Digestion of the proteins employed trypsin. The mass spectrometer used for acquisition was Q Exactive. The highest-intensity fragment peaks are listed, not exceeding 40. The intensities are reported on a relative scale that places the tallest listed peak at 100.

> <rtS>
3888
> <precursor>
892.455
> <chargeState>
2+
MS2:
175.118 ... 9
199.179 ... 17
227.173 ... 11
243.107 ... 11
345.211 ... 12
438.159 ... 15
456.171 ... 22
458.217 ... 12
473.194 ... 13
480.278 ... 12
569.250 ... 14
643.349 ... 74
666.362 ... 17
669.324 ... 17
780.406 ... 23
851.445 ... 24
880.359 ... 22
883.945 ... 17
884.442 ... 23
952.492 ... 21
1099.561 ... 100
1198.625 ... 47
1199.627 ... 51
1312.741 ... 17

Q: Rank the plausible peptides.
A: QNTELVFTAHPTQAAR - 99%

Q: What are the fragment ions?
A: 175.118 -> y1, 243.107 -> b2, 456.171 -> b4-NH3, 473.194 -> b4, 569.250 -> b5-NH3, 643.349 -> y6, 780.406 -> y7, 851.445 -> y8, 883.945 -> precursor-NH3 2+, 884.442 -> precursor-NH3 2+ iso1, 952.492 -> y9, 1099.561 -> y10, 1198.625 -> y11, 1199.627 -> y11 iso1

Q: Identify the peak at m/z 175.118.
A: m/z 175.118 is labelled y1, which refers to the last residue (R), charge 1+.

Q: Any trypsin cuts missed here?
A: Count: 0.

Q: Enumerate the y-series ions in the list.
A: y1, y6, y7, y8, y9, y10 and y11.

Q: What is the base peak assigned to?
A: m/z 1099.561 = y10; the last 10 residues (FTAHPTQAAR), charge 1+.